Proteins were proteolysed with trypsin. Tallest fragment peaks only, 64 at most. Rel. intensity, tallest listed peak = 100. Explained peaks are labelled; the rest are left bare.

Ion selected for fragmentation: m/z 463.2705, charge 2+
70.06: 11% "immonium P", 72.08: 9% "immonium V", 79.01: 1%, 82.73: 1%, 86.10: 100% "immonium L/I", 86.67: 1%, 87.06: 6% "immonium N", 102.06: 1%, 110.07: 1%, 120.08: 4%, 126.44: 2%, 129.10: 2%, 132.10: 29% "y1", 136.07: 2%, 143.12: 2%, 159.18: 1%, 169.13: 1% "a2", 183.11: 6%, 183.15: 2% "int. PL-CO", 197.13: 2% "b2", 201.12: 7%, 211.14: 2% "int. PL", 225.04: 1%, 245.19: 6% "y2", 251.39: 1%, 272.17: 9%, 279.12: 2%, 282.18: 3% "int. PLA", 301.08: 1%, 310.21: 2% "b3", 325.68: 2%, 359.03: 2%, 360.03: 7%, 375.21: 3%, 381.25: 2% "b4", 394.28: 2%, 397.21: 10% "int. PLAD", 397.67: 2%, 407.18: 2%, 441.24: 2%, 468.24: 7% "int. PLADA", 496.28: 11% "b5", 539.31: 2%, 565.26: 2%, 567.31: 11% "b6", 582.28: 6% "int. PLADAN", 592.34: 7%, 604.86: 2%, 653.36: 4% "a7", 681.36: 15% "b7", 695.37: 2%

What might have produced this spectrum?
VPLADANLL
Est. probability: 0.99

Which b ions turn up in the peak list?
b2, b3, b4, b5, b6 and b7.

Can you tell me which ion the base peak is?
That peak, m/z 86.10, is immonium L/I: the immonium ion of leucine or isoleucine.

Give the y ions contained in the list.
y1 and y2.

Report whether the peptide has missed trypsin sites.
No.